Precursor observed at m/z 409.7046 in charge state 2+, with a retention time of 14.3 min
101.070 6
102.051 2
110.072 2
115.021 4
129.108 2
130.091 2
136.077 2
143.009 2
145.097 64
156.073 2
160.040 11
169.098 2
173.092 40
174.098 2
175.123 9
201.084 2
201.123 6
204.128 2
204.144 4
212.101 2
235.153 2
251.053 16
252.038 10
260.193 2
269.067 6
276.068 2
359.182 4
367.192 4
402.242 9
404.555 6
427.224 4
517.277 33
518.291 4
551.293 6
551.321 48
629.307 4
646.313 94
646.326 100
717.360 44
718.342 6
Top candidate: TAEDNLR (near certain, 99%)
Modified residues: none; Calculated monoisotopic mass: 817.3930 Da; Backbone bonds with an ion: 5 of 6; Precursor neutral mass: 817.395 Da
Ions assigned:
646.313: y5
145.097: a2
717.360: y6
173.092: b2
517.277: y4
175.123: y1
402.242: y3
359.182: y6^2+
629.307: y5-NH3
174.098: b2 M+1
201.084: internal AE

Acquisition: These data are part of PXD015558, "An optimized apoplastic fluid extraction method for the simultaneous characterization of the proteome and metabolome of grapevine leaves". This sample is of Vitis vinifera origin. The sample: material: leaf apoplastic fluid; extract: apoplastic proteins, methanol/ammonium acetate precipitated, in-gel trypsin digest. Peptides were produced with trypsin as the protease. The mass spectrometer was TripleTOF 6600.